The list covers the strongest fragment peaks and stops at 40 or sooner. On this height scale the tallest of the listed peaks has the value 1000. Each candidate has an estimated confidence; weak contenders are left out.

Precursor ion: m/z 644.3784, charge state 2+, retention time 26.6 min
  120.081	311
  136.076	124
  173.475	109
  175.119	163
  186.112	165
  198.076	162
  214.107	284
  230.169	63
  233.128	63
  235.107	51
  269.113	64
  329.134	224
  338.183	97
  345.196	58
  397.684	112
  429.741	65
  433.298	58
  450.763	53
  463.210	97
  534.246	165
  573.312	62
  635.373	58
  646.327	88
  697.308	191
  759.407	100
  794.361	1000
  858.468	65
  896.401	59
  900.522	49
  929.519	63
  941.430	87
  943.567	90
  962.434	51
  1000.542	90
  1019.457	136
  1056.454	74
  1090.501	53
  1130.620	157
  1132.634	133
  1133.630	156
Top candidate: [TMT6plex]-DATELVAALR
Probability correct: 0.90
Mods: a TMT 6/10/11-plex tag on the N-terminus | Monoisotopic mass: 1286.7397 Da | Mass error: +2.0 ppm | Intensity explained: 16% | Bonds covered: 7 of 9 | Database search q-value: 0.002 | Taxon: Chlamydomonas reinhardtii | Precursor neutral mass: 1286.742 Da | Order not shown by the fragments: A2-E4
Fragment assignments: 175.119 -> y1, 943.567 -> y9, 345.196 -> b1, 646.327 -> b4, 759.407 -> b5, 858.468 -> b6, 929.519 -> b7, 1000.542 -> b8, 635.373 -> p-H2O 2+, 230.169 -> whole tag

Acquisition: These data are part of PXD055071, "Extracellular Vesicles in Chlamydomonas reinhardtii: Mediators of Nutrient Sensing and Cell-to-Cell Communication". Organism(s): Chlamydomonas reinhardtii. Recorded for this sample: material: extracellular vesicles from culture medium. Digestion was done with trypsin. Run on Orbitrap Fusion, fragmented with HCD.